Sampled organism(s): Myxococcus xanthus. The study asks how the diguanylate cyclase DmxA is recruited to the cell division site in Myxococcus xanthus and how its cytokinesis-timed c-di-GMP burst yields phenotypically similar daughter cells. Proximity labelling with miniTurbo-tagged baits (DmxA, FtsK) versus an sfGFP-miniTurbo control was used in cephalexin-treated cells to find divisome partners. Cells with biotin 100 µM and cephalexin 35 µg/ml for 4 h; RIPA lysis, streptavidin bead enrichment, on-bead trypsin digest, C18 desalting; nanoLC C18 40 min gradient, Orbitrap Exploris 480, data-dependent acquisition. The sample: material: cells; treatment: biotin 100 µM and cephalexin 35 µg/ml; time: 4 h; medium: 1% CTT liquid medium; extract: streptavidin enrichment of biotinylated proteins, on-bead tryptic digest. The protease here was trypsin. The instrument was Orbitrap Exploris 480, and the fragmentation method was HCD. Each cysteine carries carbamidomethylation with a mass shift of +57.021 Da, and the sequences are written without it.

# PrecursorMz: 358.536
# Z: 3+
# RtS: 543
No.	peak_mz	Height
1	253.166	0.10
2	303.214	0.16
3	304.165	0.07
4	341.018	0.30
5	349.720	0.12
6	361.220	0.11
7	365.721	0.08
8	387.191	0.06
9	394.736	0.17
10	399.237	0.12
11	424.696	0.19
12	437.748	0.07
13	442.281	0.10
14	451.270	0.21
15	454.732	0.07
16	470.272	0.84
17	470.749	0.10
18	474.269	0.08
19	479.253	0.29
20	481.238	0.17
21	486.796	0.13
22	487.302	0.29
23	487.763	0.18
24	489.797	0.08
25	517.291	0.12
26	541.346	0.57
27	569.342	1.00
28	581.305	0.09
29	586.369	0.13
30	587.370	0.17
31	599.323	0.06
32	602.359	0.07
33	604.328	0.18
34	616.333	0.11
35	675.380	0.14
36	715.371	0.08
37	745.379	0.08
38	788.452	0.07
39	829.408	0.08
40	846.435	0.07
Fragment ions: 470.27 y4-NH3; 479.25 y8-NH3++; 487.30 y4; 487.76 y8++; 599.32 y5-NH3; 616.33 y5; 715.37 b6; 745.38 y6; 829.41 y7-NH3; 846.44 y7
Proposed sequence: VKTEEQLAR
Chance of being right: 0.99
Modifications: none | Formula: C45H80N14O16 | Theoretical neutral mass: 1072.5877 Da | Bonds covered: 6 of 8 | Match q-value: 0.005 | Precursor neutral mass: 1072.586 Da | Residues whose order the peaks leave open: L7-R9